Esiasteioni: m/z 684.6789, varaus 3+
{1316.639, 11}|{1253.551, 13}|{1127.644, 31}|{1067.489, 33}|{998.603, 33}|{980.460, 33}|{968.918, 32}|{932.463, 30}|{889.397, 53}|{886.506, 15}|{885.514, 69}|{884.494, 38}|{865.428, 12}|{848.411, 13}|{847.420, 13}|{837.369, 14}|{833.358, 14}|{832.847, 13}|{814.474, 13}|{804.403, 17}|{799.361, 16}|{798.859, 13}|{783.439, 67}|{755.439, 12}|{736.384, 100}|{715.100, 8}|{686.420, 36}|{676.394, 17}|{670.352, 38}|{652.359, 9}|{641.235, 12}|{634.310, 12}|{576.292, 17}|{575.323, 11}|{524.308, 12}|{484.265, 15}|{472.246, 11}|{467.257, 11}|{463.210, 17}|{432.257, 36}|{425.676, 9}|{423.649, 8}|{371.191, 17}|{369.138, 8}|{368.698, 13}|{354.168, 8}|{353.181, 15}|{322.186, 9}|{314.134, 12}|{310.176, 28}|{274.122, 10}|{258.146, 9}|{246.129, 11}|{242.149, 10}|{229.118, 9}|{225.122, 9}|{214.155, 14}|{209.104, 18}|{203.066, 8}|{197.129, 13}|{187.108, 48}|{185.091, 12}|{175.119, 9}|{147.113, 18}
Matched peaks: 147.113 y1 +K; 310.176 y2 +Y; 524.308 y4 +TL; 736.384 y6 +PD; 368.698 y6++; 865.428 y7 +E; 980.460 y8 +D; 1067.489 y9 +S; 472.246 b4; 670.352 b6 +PT; 783.439 b7 +I; 884.494 b8 +T; 1316.639 b12; 847.420 y7-H2O; 848.411 y7-NH3; 484.265 b9-H2O++; 187.108 a2; 755.439 a7; 314.134 internal-PDT
Call: DVTRPTITTSDEPDTLYK
Posterior probability: 99%
Not ruled out: none close
Calculated monoisotopic mass: 2051.0059 Da | Mass error: +4.4 ppm | Explained intensity: 41% | Bonds covered: 11 of 17 | From protein: Small ribosomal subunit protein uS10m (Mrps10, Q80ZK0) | Residues: 16-33 | Protein's organism: Mus musculus | Measured neutral mass: 2051.015 Da

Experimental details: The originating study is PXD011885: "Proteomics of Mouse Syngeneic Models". Sample from Mus musculus. Recorded for this sample: strain: LLCsr; tumor type: lung cancer; extract: membrane-enriched fraction. Protein cleavage by trypsin. How were the spectra acquired? On Q Exactive, using HCD.